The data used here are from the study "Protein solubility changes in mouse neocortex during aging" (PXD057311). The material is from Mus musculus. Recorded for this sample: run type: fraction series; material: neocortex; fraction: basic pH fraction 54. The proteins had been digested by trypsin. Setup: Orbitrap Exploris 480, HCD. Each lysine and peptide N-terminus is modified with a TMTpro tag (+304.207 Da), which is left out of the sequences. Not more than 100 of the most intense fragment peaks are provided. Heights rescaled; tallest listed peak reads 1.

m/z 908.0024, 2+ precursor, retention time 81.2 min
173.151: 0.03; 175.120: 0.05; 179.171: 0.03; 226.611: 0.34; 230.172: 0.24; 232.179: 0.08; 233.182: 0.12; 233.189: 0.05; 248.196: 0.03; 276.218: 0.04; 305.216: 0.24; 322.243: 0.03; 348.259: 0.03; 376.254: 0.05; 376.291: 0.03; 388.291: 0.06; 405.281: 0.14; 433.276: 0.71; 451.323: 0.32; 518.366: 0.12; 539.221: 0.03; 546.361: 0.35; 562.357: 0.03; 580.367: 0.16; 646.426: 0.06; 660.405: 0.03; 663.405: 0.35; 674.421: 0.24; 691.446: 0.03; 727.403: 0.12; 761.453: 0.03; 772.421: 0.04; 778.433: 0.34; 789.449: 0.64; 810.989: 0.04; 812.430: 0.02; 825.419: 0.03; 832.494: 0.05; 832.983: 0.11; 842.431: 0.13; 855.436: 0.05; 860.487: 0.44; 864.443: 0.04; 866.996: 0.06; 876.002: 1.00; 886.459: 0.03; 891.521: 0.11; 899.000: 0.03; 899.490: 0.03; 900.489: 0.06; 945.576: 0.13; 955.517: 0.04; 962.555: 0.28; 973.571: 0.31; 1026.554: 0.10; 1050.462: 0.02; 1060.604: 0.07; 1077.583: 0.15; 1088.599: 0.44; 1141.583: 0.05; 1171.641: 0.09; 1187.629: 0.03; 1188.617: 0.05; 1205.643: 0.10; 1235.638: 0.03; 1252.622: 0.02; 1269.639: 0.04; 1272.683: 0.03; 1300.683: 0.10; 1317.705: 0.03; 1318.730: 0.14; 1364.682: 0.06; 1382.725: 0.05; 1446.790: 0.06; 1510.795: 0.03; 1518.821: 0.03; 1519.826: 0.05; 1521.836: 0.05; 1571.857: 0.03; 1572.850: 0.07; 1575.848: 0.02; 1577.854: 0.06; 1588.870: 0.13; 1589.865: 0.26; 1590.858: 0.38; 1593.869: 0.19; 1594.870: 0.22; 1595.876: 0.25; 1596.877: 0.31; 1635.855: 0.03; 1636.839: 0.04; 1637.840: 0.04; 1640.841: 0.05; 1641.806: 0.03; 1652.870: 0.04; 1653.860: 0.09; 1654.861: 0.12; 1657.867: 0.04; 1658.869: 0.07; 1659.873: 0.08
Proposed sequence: QIQDAIDM[Oxidation]EK
Confidence: 0.99
Modified residues: oxidation on M8
Chemical formula: C65[13C]14H133N15[15N]4O26S
Matched intensity: 63%
Bond coverage: 9 of 9
Observed mass: 1813.990 Da
Marked peaks: 876.002 = precursor-CH4SO++, 433.276 = b1+, 789.449 = b4+, 1088.599 = b7+, 860.487 = b5+, 546.361 = b2+, 663.405 = y3-CH4SO+, 778.433 = y4-CH4SO+, 451.323 = y1+, 973.571 = b6+, 962.555 = y6-CH4SO+, 674.421 = b3+, 305.216 = tag ion, 580.367 = y2+, 1077.583 = y7-CH4SO+, 405.281 = a1+, 1318.730 = y9-CH4SO+, 842.431 = y4+, 945.576 = a6+, 518.366 = a2+, 727.403 = y3+, 891.521 = y5-CH4SO+, 1300.683 = b9-CH4SO+, 1026.554 = y6+, 1205.643 = y8-CH4SO+, 1171.641 = b8-CH4SO+, 1060.604 = a7+, 646.426 = a3+, 1364.682 = b9+, 1141.583 = y7+, 1382.725 = y9+, 832.494 = a5+, 1269.639 = y8+, 772.421 = b4-NH3+, 955.517 = y5+, 899.000 = precursor-H2O++, 1235.638 = b8+, 899.490 = precursor-NH3++, 562.357 = y2-H2O+, 761.453 = a4+, 1252.622 = y8-NH3+